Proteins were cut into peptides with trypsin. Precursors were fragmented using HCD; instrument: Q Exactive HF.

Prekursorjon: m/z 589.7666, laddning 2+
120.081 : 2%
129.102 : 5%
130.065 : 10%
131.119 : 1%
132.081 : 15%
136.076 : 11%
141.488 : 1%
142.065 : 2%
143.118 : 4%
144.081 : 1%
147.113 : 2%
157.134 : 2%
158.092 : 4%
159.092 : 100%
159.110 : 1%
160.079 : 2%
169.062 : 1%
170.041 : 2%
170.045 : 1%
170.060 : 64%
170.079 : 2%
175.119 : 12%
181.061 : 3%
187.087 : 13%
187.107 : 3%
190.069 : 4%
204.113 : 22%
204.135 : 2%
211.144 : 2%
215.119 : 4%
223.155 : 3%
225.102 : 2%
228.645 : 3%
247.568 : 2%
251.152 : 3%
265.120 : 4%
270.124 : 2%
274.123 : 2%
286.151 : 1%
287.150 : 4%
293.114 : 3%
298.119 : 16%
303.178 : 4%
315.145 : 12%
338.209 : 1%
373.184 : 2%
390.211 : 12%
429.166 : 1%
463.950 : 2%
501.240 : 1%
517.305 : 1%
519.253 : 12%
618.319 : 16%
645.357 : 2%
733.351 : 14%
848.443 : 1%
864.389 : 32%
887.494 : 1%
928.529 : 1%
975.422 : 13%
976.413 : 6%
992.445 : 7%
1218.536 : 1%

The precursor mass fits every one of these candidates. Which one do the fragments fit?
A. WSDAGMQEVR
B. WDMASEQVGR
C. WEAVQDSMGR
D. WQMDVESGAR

D, peptide WQMDVESGAR. Looking at matched b and y ions, we get 3 for A, 2 for B, 2 for C and 9 for D.

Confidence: 99%
Interpreted peaks: 175.119 = y(1), 303.178 = y(3), 390.211 = y(4), 519.253 = y(5), 618.319 = y(6), 733.351 = y(7), 864.389 = y(8), 992.445 = y(9), 315.145 = b(2), 158.092 = y(1)-NH3, 286.151 = y(3)-NH3, 373.184 = y(4)-NH3, 501.240 = y(5)-H2O, 975.422 = y(9)-NH3, 298.119 = b(2)-NH3, 287.150 = a(2), 159.092 = imm. W